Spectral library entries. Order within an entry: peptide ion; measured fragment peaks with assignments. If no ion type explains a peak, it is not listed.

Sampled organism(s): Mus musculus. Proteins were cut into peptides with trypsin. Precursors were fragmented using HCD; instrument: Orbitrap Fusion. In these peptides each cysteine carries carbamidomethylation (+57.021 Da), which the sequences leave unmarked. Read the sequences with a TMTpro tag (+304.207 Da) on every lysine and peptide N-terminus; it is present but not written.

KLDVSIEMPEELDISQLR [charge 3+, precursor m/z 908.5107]
101.0713 7 Imm-Q
175.1197 20 y1
305.2159 20 intact tag
425.8055 13 b2^2
483.3210 42 b3^2
532.8523 20 b4^2
576.3718 42 b5^2
616.3815 30 y5
632.9149 24 b6^2
697.4344 77 b7^2
762.9525 35 b8^2
844.4831 15 y7
973.5319 20 y8
1102.5786 17 y9
1199.6293 100 y10
1330.6732 22 y11
1459.7296 13 y12
Confidence: secure, 99%

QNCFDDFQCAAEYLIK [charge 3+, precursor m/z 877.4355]
101.0711 4 Imm-Q
120.0811 42 Imm-F
136.0762 9 Imm-Y
201.0877 5 internal AE
204.0811 7 internal CA-CO
232.0757 10 internal CA
263.1042 6 internal FD
276.1339 7 internal FQ
289.0970 9 internal QC
303.1136 14 internal CAA
305.2174 8 intact tag
378.1300 9 internal FDD
433.2751 29 b1
451.3218 100 y1
547.3188 11 b2
564.4066 80 y2
677.4919 28 y3
707.3489 29 b3
840.5543 22 y4
854.4187 15 b4
969.4445 21 b5
969.6053 9 y5
1040.6361 10 y6
1084.4719 66 b6
1231.5377 20 b7
1359.5996 19 b8
Confidence: secure, 99%

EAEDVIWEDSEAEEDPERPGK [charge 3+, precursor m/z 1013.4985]
159.0916 12 Imm-W
305.2150 7 intact tag
316.1147 4 internal AED
381.2519 11 y4^2
383.2044 6 internal PER
434.2588 14 b1
451.3217 12 y1
494.3003 100 y6^2
505.2956 6 b2
551.8141 5 y7^2
605.3951 24 y3
616.3341 5 y8^2
634.3404 10 b3
716.3737 8 y10^2
749.3651 44 b4
761.4960 7 y4
824.4094 10 y12^2
848.4338 39 b5
961.5172 30 b6
970.5615 6 y6-NH3
987.5923 50 y6
1007.4956 6 prec-H2O^3
1039.4871 8 y15^2
1039.9877 12 y15^2 M+1
1391.6697 8 b9
Confidence: secure, 99%

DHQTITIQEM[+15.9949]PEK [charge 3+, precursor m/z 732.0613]
101.0711 6 Imm-Q
102.0551 6 Imm-E
110.0714 10 Imm-H
215.1400 8 internal TI
227.1033 9 internal PE
242.1504 12 internal IQ
279.1556 10 b2^2
305.2151 19 intact tag
339.2127 9 y3^2
343.1846 27 b3^2
384.7035 53 b4-H2O^2
393.7082 72 b4^2
441.2462 22 b5-H2O^2
450.2529 13 b5^2
451.3216 54 y1
491.7691 97 b6-H2O^2
500.7748 31 b6^2
548.3102 11 b7-H2O^2
557.3038 23 b2
580.3630 9 y2
677.4186 100 y3
685.3636 15 b3
710.7289 14 prec-CH4SO^3
786.4150 13 b4
899.4963 12 b5
982.5250 11 b6-H2O
1000.5406 17 b6
Confidence: secure, 99%